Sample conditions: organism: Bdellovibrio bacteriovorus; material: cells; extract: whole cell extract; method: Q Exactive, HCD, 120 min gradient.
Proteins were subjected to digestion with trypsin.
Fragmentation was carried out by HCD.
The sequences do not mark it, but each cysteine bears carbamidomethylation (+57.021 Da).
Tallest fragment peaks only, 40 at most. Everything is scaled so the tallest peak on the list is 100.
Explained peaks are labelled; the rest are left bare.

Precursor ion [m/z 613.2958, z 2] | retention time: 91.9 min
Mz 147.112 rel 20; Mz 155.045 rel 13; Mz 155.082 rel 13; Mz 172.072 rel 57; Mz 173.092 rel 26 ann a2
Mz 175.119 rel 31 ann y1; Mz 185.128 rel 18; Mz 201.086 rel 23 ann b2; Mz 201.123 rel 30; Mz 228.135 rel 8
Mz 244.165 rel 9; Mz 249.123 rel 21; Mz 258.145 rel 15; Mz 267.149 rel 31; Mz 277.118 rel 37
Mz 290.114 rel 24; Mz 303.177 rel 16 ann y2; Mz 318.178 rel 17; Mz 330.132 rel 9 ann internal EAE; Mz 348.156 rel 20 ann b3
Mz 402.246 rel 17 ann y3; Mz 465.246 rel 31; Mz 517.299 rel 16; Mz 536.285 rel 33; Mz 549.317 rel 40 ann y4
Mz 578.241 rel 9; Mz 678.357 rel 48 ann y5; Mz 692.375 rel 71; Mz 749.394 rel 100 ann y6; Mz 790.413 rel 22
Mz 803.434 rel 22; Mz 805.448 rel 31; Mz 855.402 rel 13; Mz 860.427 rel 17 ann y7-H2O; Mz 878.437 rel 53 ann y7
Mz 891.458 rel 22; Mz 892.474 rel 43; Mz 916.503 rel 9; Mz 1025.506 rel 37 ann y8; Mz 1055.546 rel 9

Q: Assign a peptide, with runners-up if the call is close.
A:
* EAFEAEFVQR, 99%
Another precursor seems to contribute: GNYSLGVAFGNK (2+, m/z 613.81): 147.11 y1, 172.07 b2, 318.18 y3, 465.25 y4, 536.29 y5, 692.38 y7, 1055.55 y10